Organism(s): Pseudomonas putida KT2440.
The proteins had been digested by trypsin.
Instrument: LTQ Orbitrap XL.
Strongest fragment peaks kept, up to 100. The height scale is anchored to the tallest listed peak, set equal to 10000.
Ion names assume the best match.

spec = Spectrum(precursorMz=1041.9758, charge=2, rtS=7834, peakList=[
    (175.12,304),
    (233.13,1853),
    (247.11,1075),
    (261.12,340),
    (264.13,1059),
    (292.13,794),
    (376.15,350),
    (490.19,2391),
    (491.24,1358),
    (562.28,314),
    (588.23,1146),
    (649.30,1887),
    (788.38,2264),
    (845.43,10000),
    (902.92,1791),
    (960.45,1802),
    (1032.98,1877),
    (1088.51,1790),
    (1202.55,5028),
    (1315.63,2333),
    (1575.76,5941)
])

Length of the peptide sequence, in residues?
Residues: 18.

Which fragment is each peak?
y8 = 845.43, y14 = 1575.76, y11 = 1202.55, b4-H2O = 490.19, y12 = 1315.63, y14(2+) = 788.38, y6 = 649.30, parent-H2O(2+) = 1032.98, internal-PY-CO = 233.13, y9 = 960.45, y10 = 1088.51, y4 = 491.24, b5-NH3 = 588.23, a2 = 264.13, b2 = 292.13, b3-NH3 = 376.15, internal-PY = 261.12, y5 = 562.28, y1 = 175.12

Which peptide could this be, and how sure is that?
QYTDPYLNQDPVSAGC[Carbamidomethyl]VR - 0.99

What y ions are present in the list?
y1, y4, y5, y6, y8, y9, y10, y11, y12 and y14.

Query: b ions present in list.
b2.

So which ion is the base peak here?
m/z 845.43 represents y8, namely the last 8 residues (PVSAGCVR), charge 1+.

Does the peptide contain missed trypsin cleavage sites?
No, none.